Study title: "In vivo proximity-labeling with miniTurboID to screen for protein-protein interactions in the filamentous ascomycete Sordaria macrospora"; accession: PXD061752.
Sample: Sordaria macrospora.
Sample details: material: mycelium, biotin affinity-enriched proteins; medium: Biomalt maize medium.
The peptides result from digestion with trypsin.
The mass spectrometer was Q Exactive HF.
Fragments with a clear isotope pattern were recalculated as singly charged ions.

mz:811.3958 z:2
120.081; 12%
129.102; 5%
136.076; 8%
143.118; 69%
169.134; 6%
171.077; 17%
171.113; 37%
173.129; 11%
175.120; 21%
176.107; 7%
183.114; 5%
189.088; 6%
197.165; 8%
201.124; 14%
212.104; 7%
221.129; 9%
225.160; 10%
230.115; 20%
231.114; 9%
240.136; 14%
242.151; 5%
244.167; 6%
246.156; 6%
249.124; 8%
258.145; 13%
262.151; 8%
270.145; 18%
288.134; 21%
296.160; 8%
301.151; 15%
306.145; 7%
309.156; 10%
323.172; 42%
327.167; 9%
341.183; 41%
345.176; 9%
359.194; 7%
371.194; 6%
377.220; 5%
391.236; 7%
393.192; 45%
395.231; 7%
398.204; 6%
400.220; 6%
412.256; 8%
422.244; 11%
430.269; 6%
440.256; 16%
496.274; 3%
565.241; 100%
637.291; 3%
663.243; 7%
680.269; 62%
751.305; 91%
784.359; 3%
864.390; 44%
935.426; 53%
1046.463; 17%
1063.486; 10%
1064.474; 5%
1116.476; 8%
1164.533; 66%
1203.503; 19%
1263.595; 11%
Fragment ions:
175.120,y1
262.151,y2
393.192,y3
565.241,y5
680.269,y6
751.305,y7
864.390,y8
935.426,y9
1063.486,y10
1164.533,y11
1263.595,y12
171.113,b2
258.145,b3
359.194,b4
663.243,y6-17
1046.463,y10-17
240.136,b3-18
341.183,b4-18
440.256,b5-18
143.118,a2
171.077,internal-ST-18
173.129,internal-IS-28
183.114,internal-IS-18
189.088,internal-ST
201.124,internal-IS
212.104,internal-TQ-18
230.115,internal-TQ
301.151,internal-TQA
371.194,internal-AIAN(+0.98)
400.220,internal-VTQA
Candidate peptides: {"GISTVTQAIAN(+0.98)GDMSR": "99%"}
PTMs: deamidation on N11 | Elemental formula: C65H112N20O26S | Mass error: -0.4 ppm | Share of listed intensity explained: 73% | Backbone bonds with an ion: 13 of 15 | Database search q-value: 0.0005 | Protein: histidine kinase (SMACR_00616, A0A8S8ZHC5) | Residues: 557-572 | Organism: Sordaria macrospora | Measured neutral mass: 1620.777 Da | Order not fixed by the main ion series: G1-I2, G12-D13